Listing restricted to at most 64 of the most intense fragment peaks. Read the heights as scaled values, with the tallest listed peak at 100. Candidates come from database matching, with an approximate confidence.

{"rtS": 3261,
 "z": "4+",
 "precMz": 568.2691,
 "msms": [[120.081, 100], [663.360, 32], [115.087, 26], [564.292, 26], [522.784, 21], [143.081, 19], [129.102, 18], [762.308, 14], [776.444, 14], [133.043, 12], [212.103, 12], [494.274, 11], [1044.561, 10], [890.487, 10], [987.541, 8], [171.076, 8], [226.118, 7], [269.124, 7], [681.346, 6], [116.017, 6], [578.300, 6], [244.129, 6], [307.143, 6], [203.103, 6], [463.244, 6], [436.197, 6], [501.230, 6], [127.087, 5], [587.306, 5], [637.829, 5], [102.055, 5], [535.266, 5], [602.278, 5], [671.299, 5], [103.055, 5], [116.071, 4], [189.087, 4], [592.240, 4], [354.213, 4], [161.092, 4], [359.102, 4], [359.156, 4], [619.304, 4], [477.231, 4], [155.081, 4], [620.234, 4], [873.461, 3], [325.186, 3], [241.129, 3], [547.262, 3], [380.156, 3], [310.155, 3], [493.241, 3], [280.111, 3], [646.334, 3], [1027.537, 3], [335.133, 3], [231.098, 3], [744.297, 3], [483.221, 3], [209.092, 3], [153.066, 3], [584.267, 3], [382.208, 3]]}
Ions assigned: y2 +C[Carbamidomethyl]K at 307.143, y3 +R at 463.244, y4 +T at 564.292, y5 +V at 663.360, y6 +L at 776.444, y7 +N at 890.487, y8 +P at 987.541, y8^2 at 494.274, y9 +G at 1044.561, y9^2 at 522.784, y10^2 +E at 587.306, y11^2 +T at 637.829, y12^2 +S at 681.346, b2 +AA at 143.081, b5 +DKD at 501.230, b6 +T at 602.278, b7 +C[Carbamidomethyl] at 762.308, y1-18 at 129.102, y4-17 at 547.262, y5-17 at 646.334, y7-17 at 873.461, y9-17 at 1027.537, y10-18^2 at 578.300, b5-18 at 483.221, b6-18 at 584.267, b7-18 at 744.297, a2 at 115.087, internal GP-28 at 127.087, internal GP at 155.081, internal ST-28 at 161.092, internal ST-18 at 171.076, internal ST at 189.087, internal TE-28 at 203.103, internal PN at 212.103, internal TE at 231.098, internal DK at 244.129, internal GPN at 269.124, internal PNL at 325.186, internal DKD at 359.156, internal GPNL at 382.208, imm(E) at 102.055, imm(F) at 120.081, imm(C(cam)) at 133.043
Best match: AADKDTC[Carbamidomethyl]FSTEGPNLVTRC[Carbamidomethyl]K
Match probability: 99%
Modified residues: carbamidomethylation on C7 and carbamidomethylation on C19
Elemental formula: C93H152N28O34S2
Calculated mass: 2269.0467 Da
Mass error: +0.3 ppm
Intensity explained: 84%
Bond coverage: 15 of 19
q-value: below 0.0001
Organism: Mus musculus
Residues the ladder does not order: D3-D5, C19-K20

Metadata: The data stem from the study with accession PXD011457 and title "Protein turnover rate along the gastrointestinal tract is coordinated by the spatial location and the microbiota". Taxon: Mus musculus. The protease used was trypsin. For these spectra the fragmentation method was HCD.